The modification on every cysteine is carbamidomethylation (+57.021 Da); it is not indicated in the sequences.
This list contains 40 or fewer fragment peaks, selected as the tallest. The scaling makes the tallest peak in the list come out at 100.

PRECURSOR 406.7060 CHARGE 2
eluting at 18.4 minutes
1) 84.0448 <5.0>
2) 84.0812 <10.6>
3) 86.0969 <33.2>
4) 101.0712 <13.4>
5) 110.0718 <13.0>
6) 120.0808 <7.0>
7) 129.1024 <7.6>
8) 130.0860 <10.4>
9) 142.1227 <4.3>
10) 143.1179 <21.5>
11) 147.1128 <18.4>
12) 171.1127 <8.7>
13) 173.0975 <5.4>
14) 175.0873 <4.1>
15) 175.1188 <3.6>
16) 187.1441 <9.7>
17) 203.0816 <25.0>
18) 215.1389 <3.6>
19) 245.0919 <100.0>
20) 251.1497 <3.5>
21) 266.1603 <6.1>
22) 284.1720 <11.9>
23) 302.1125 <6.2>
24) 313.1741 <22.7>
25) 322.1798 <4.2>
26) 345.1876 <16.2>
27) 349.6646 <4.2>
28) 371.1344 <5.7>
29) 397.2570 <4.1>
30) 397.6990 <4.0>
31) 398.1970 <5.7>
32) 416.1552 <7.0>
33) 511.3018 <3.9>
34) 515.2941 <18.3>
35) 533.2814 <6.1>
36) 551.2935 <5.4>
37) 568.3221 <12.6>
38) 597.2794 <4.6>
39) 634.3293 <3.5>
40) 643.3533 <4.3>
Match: FN(-nh3)GNLHK (prob. 70%)
Neutral mass: 811.397 Da
Explained peaks: 147.11 [y1 +K], 284.17 [y2 +H], 397.26 [y3 +L], 511.30 [y4 +N], 568.32 [y5 +G], 245.09 [b2 +FN(-nh3)], 302.11 [b3 +G], 416.16 [b4 +N], 129.10 [y1-H2O], 130.09 [y1-NH3], 266.16 [y2-H2O], 551.29 [y5-NH3], 397.70 [prec-H2O^2+], 398.20 [prec-NH3^2+], 251.15 [internal LH], 84.08 [imm(K-NH3)], 86.10 [imm(L/I)], 110.07 [imm(H)], 120.08 [imm(F)]

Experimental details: In terms of species, the sample is from Psylliodes chrysocephalus. Sample details: material: whole body, adult females (pool of 4). Proteolytic enzyme: trypsin. The peptide ions were fragmented by HCD; the mass spectrometer was Q Exactive.